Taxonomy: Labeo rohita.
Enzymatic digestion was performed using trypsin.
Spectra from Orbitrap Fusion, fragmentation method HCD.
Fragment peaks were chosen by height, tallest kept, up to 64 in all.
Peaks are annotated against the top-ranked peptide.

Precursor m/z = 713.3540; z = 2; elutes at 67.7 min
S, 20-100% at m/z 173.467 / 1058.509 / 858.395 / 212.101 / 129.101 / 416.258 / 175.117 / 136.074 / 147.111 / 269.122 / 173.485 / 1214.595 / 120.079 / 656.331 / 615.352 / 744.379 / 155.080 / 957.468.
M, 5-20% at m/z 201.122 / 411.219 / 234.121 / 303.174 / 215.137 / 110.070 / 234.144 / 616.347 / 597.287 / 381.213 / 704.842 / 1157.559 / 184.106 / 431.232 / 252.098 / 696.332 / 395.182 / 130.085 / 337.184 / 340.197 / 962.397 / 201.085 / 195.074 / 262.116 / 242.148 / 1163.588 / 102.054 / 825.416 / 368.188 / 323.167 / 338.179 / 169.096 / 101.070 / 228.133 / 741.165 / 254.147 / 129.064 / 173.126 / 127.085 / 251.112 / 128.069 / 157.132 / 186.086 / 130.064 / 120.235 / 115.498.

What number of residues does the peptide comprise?
A total of 13 residues.

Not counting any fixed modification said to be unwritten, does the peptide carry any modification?
No, none.

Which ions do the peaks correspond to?
147.111 (y1), 234.144 (y2), 381.213 (y3), 597.287 (y5), 858.395 (y7), 957.468 (y8), 1058.509 (y9), 1157.559 (y10), 1214.595 (y11), 656.331 (y12++), 212.101 (b2), 269.122 (b3), 368.188 (b4), 129.101 (y1-H2O), 130.085 (y1-NH3), 195.074 (b2-NH3), 251.112 (b3-H2O), 252.098 (b3-NH3), 184.106 (a2), 340.197 (a4), 704.842 (p-NH3++), 254.147 (internal-PGV), 102.054 (immonium E), 120.079 (immonium F)

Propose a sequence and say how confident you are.
NPGVTVNFSEFSK (0.99)